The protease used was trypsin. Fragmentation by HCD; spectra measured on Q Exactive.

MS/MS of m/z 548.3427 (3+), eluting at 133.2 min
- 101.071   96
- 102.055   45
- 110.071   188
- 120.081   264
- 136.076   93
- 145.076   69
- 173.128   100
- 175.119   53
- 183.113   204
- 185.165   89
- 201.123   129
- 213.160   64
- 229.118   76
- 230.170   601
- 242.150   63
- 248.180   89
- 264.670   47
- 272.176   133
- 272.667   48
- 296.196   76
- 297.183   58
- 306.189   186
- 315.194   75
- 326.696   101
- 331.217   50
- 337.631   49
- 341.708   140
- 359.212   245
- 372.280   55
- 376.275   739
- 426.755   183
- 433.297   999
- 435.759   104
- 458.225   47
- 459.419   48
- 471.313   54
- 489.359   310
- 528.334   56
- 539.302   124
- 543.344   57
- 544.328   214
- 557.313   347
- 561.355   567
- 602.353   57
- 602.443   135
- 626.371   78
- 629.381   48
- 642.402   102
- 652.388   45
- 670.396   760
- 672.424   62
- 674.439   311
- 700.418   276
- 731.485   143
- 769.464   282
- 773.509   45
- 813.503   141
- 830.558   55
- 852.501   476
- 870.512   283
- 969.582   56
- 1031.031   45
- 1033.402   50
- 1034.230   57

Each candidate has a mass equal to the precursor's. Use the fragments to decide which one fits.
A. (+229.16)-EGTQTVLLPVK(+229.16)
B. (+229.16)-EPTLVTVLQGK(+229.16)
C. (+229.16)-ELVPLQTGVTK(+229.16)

B - (+229.16)-EPTLVTVLQGK(+229.16).

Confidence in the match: 99%
Explained peaks: 376.28: y1, 433.30: y2, 561.36: y3, 674.44: y4, 773.51: y5, 359.21: b1, 557.31: b3, 670.40: b4, 769.46: b5, 870.51: b6, 969.58: b7, 543.34: y3-H2O, 544.33: y3-NH3, 272.67: y3-NH3^2, 539.30: b3-H2O, 652.39: b4-H2O, 852.50: b6-H2O, 331.22: a1, 642.40: a4, 173.13: int(VT-CO), 183.11: int(VT-H2O), 185.17: int(LV-CO), 201.12: int(VT), 213.16: int(LV), 242.15: int(LQ), 101.07: imm. Q, 102.06: imm. E, 230.17: cleaved tag